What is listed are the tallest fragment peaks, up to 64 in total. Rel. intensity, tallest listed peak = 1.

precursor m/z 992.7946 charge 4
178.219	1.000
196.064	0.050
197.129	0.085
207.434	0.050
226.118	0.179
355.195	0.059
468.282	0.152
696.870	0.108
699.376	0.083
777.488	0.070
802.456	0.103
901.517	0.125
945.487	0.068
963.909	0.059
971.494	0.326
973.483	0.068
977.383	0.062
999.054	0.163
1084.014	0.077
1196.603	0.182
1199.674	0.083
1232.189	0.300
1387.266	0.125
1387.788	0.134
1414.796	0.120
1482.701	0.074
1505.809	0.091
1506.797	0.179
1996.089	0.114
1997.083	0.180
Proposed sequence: DRGSGLLGSQPQPVIPASVIPEELISQAQVVLQGK(gg)SR 0.90
Mods: a diglycine remnant of ubiquitin on K35
Calculated monoisotopic mass: 3967.1491 Da
Error: +0.1 ppm
Explained intensity: 44%
Bond coverage: 10 of 36
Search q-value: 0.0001
Protein match: E3 ubiquitin-protein ligase UBR5 (UBR5, O95071)
Protein's organism: Homo sapiens
Precursor neutral mass: 3967.149 Da
Order not fixed by the main ion series: D1-L7, G8-Q10, P11-Q12, P13-V14, P16-I20, P21-I25, S26-Q27, A28-V30, L32-R37
Identified fragments: {"468.282": "int(PASVI)", "696.870": "b14(2+)", "699.376": "b7", "802.456": "y6", "901.517": "y7", "971.494": "b10", "1196.603": "b12", "1199.674": "y10", "1232.189": "y22(2+)", "1414.796": "y12", "1505.809": "b15", "1996.089": "y17", "1997.083": "y17 M+1"}

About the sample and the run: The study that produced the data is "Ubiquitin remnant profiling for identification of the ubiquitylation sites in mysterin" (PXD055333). The sample material stems from Homo sapiens. The study maps ubiquitylation sites in the ubiquitin ligase mysterin by ubiquitin remnant (K-ε-GG) profiling. HEK293T cells transiently expressed FLAG-tagged wild-type mysterin or its RING finger, RZ finger, ATPase, or combined mutants, or an empty mock control, each in duplicate. Recorded for this sample: strain: HEK293T; material: cells; genotype: mysterin RING finger and RZ finger mutant (H4014N/H4509A) overexpression; extract: K-ε-GG ubiquitin remnant peptide enrichment. Enzymatic digestion was performed using trypsin. MS instrument: Orbitrap Fusion Lumos | fragmentation: HCD.